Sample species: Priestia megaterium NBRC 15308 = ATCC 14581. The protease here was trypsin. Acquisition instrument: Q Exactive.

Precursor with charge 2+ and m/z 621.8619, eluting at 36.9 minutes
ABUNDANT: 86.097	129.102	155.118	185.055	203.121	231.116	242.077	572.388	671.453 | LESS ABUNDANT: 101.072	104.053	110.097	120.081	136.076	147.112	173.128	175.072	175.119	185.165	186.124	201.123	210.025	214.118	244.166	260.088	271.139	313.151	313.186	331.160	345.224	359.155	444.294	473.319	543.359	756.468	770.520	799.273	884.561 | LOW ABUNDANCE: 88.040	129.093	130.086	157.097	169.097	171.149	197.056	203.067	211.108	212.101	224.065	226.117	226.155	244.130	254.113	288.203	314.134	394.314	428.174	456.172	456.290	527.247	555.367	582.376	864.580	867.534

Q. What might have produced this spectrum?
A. DSGVNVVVGLRK 0.99

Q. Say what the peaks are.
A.
- immonium L/I, 86.097
- a1, 88.040
- y1-H2O, 129.102
- y1-NH3, 130.086
- y1, 147.112
- a2, 175.072
- b2-H2O, 185.055
- b2, 203.067
- SGV-H2O internal, 226.117
- b3-H2O, 242.077
- SGV internal, 244.130
- b3, 260.088
- GVN internal, 271.139
- VNV internal, 313.186
- a4, 331.160
- b4, 359.155
- b5-NH3, 456.172
- y4-NH3, 456.290
- y4, 473.319
- y5-NH3, 555.367
- y5, 572.388
- y6, 671.453
- y7, 770.520
- y8-NH3, 867.534
- y8, 884.561

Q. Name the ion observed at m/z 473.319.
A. Peak at m/z 473.319, assigned y4: the last 4 residues (GLRK), charge 1+.

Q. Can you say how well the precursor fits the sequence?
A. Referenced to the computed m/z of 621.8619, the error is +0.1 ppm.